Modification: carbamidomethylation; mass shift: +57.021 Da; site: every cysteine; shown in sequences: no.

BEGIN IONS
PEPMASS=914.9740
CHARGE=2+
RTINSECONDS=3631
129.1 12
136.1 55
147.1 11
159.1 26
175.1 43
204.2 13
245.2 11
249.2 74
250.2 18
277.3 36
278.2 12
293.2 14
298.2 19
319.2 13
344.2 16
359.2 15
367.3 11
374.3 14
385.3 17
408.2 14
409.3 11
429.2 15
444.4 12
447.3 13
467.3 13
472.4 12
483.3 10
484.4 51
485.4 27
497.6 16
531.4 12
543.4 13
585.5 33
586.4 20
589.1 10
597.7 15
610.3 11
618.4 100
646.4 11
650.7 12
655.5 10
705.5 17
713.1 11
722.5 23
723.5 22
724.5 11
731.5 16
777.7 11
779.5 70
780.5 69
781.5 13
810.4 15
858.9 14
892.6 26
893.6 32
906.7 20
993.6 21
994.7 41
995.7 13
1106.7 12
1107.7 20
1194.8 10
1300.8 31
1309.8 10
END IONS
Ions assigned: 175.1 y1 +R, 484.4 y4 +PLV, 585.5 y5 +T, 722.5 y6 +H, 779.5 y7 +G, 892.6 y8 +I, 993.6 y9 +T, 497.6 y9^2, 1106.7 y10 +L, 277.3 b2 +IY, 1107.7 b10, 467.3 y4-17, 705.5 y6-17, 618.4 b5-18, 249.2 a2, 136.1 imm Y
Shortlist: {"IYEDN[Deamidated]SLTIGHTPLVR": 0.80}
Neutral mass: 1827.933 Da

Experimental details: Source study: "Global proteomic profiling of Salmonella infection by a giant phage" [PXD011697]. Experimental condition: organism: Salmonella enterica serovar Typhimurium; material: cells; medium: M9CA medium with glucose. Proteolysis: trypsin. Recorded on Orbitrap Fusion Lumos. Fragments were measured at unit resolution, so match them within 0.5 m/z.